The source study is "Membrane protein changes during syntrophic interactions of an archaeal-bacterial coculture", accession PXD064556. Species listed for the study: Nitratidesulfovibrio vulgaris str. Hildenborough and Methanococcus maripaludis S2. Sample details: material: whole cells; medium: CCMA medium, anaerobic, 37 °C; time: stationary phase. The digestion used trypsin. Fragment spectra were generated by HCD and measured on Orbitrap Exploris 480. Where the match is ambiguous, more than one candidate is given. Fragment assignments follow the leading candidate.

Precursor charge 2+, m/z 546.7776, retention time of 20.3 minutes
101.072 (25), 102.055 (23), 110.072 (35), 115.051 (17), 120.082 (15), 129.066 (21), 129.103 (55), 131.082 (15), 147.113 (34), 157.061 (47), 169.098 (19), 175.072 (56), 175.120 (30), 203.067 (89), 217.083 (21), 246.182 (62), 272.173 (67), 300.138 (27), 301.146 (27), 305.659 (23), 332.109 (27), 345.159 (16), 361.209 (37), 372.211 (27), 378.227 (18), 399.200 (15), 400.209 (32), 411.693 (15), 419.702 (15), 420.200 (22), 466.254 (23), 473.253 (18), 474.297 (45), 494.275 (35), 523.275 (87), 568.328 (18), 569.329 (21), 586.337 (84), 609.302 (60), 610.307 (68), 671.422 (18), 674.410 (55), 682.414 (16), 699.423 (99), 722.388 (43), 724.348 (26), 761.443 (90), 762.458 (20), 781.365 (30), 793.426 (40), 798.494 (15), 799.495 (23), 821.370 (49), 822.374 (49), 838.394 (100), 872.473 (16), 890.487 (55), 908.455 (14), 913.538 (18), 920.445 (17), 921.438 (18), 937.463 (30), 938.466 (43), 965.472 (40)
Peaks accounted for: 102.055 -> imm(E), 129.103 -> y1-18, 147.113 -> y1, 175.072 -> a2, 203.067 -> b2, 246.182 -> y2, 332.109 -> b3, 361.209 -> y3, 474.297 -> y4, 674.410 -> y6, 761.443 -> y7, 872.473 -> y8-18, 890.487 -> y8
Possible sequences:
1) SDESSIIDVK [very strong]
Matched intensity: 28% | From protein: Protein-export membrane protein SecG (secG, Q72BG0) | Location: 77-86 | Protein's organism: Nitratidesulfovibrio vulgaris
Likely interfering peptide: KGWTLIVGGNSGGHPR (3+, m/z 545.97): 175.120 -> y1, 272.173 -> y2, 466.254 -> y4, 473.253 -> b4, 523.275 -> y5, 586.337 -> b5, 610.307 -> y6, 699.423 -> b6, 724.348 -> y7, 798.494 -> b7, 838.394 -> y9, 937.463 -> y10